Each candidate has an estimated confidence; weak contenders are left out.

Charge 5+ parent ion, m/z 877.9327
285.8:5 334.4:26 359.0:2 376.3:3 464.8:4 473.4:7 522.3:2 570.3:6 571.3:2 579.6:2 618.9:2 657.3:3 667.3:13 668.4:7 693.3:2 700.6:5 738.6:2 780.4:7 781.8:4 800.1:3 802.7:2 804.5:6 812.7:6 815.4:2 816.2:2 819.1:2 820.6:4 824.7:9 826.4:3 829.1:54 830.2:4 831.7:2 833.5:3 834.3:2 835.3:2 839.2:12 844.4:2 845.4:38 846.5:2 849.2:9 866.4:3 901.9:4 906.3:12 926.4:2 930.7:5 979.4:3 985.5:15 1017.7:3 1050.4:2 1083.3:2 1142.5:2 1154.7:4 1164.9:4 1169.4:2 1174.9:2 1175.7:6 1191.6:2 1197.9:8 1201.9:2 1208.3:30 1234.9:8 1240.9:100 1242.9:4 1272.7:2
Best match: [TMT6plex]-K[TMT6plex]EPDDS[Phospho]RDEDEDEDES[Phospho]S[Phospho]EEDS[Phospho]EDEEPPPK[TMT6plex], probability 70%
Neutral mass: 4384.627 Da
Interpreted peaks: 1240.9 is b25^3+, 334.4 is y4^2+, 985.5 is b12^2+, 667.3 is y4, 668.4 is y4 13C, 473.4 is y2, 570.3 is y3, 285.8 is y3^2+, 464.8 is b4^2+, 376.3 is y1, 571.3 is y3 13C

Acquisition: Material from Homo sapiens was analysed. Nuclear/cytosolic fractionation; LysC/trypsin digestion, TMT labelling and pooling, Fe-NTA phosphopeptide enrichment, high-pH reversed-phase fractionation (6 fractions); nanoLC on Accucore150 C18, Orbitrap Fusion Lumos, SPS-MS3 TMT. Sample details: strain: HEK293T; material: cells; extract: phosphopeptide enrichment (Fe-NTA); fraction: 3. The sample was digested using trypsin. Spectra were acquired by CID fragmentation; the instrument was Orbitrap Fusion Lumos. Fragments were measured at unit resolution, so match them within 0.5 m/z.